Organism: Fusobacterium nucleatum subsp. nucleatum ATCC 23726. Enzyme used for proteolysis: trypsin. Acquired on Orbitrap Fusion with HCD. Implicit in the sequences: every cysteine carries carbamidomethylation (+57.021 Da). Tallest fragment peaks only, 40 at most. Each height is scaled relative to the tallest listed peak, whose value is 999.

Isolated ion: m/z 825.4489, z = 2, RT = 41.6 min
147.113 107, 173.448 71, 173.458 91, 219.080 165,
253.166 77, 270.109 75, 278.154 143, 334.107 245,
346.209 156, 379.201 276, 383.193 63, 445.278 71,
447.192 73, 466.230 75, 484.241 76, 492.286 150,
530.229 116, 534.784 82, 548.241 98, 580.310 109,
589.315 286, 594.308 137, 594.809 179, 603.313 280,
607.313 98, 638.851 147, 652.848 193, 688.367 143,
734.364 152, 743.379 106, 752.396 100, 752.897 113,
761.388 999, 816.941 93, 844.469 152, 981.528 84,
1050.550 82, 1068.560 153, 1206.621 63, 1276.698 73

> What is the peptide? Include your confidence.
  LRVFAGAEHSHVAQK, probability 0.99

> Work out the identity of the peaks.
147.113 y1; 346.209 y3; 445.278 y4; 844.469 b8; 981.528 b9; 1068.560 b10; 534.784 b10^2; 603.313 b11^2; 652.848 b12^2; 688.367 b13^2; 752.396 b14^2; 253.166 b2-NH3; 1050.550 b10-H2O; 594.308 b11-H2O^2; 816.941 precursor-NH3^2; 594.809 b11-H2O^2+i; 752.897 b14^2+i

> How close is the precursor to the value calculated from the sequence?
Theoretical m/z 825.4472; mass error +2.1 ppm.

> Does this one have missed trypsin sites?
1 left uncut: after R2.

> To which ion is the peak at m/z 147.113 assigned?
The peak at m/z 147.113 is the ion y1, which here means the last residue (K), charge 1+.